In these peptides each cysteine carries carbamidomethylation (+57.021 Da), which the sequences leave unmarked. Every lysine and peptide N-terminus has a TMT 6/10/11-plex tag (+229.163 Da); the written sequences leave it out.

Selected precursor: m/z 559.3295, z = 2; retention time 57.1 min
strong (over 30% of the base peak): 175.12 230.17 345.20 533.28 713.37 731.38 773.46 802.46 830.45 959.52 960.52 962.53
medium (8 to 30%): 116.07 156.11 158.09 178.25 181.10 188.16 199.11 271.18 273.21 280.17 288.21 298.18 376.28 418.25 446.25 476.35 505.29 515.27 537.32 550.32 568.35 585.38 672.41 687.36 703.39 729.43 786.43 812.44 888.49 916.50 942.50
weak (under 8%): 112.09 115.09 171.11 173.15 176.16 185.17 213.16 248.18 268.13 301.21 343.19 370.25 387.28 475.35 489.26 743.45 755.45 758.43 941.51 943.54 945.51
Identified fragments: 175.12 (y1 +R); 288.21 (y2 +I); 387.28 (y3 +V); 585.38 (y5 +PT); 672.41 (y6 +S); 773.46 (y7 +T); 345.20 (b1 +D); 446.25 (b2 +T); 533.28 (b3 +S); 731.38 (b5 +PT); 830.45 (b6 +V); 943.54 (b7 +I); 158.09 (y1-NH3); 271.18 (y2-NH3); 370.25 (y3-NH3); 568.35 (y5-NH3); 755.45 (y7-H2O); 515.27 (b3-H2O); 713.37 (b5-H2O); 812.44 (b6-H2O); 418.25 (a2); 505.29 (a3); 703.39 (a5); 802.46 (a6); 550.32 (parent-H2O(2+)); 171.11 (internal PT-CO); 181.10 (internal PT-H2O); 185.17 (internal VI-CO); 199.11 (internal PT); 213.16 (internal VI); 280.17 (internal PTV-H2O); 298.18 (internal PTV); 112.09 (imm R-NH3); 230.17 (tag ion)
Possible identities:
1. DTSPTVIR (very high, 99%)
Mods: only the fixed ones
Calculated mass: 1116.6342 Da
Precursor error: +9.2 ppm
Share of listed intensity explained: 69%
Organism: Desulfitobacterium hafniense
Cleavage: one end was not made by the enzyme

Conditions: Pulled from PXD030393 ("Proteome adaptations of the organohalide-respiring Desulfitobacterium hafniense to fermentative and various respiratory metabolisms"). The sample comes from Desulfitobacterium hafniense DCB-2. Recorded for this sample: strain: DCB-2; material: cells; extract: OFF-Gel peptide fraction; fraction: 07. Proteolysis: trypsin. Mass spectrometer: Orbitrap Fusion Lumos. Fragmentation method: HCD.